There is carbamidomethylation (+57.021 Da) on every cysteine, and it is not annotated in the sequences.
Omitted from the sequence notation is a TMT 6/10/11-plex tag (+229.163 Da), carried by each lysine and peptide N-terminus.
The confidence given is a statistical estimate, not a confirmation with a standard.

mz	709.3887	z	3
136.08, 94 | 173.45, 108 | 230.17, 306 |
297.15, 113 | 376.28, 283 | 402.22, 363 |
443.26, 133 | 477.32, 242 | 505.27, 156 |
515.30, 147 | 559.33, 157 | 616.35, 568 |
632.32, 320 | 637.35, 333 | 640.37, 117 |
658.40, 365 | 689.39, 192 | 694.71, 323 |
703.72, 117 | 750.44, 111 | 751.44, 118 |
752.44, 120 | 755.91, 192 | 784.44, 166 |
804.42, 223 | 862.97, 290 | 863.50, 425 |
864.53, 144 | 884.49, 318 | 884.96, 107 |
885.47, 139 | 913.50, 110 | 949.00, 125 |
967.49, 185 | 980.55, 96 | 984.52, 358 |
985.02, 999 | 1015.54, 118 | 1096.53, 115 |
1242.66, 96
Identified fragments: cleaved tag 230.17; internal PAQ 297.15; y1 376.28; b2 402.22; y2 477.32; b3 515.30; b4 616.35; y3 637.35; precursor-17^3 703.72; y4 750.44; y11^2 755.91; b6 784.44; y13^2 862.97
First choice: GDLTPAQTLDLLCTK + a sodium ion in place of a proton (+21.982 Da) (site open) (fairly high, 90%)
Neutral mass: 2125.144 Da

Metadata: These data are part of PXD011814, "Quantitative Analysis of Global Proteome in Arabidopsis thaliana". In terms of species, the sample is from Arabidopsis thaliana. Sample details: material: seedling. The peptides come from proteins digested with trypsin. Spectra were acquired by HCD fragmentation; the instrument was Q Exactive.